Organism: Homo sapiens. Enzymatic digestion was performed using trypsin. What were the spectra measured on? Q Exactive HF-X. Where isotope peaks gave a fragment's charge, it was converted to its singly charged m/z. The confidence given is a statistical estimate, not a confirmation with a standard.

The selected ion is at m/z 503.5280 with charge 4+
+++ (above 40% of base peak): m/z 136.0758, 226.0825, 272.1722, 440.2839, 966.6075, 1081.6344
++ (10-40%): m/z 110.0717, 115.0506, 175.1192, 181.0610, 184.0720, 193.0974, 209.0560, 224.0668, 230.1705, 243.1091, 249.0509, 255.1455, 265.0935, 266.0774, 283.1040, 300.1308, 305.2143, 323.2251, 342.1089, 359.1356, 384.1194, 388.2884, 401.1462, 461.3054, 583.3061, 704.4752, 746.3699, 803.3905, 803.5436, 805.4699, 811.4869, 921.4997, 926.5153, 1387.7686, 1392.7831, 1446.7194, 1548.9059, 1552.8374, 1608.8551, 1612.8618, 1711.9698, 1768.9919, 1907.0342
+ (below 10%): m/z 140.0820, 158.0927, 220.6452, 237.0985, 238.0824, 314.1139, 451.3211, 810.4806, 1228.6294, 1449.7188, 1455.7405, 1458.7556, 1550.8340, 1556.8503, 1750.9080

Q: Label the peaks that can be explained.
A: 175.1192 y(1), 272.1722 y(2), 704.4752 y(3), 803.5436 y(4), 966.6075 y(5), 1081.6344 y(6), 158.0927 y(1)-NH3, 255.1455 y(2)-NH3, 136.0758 Imm-Y, 305.2143 cleaved tag

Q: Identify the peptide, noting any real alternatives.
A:
1) [+304.2071]-NQGYYDYVK[+304.2071]PR [firm]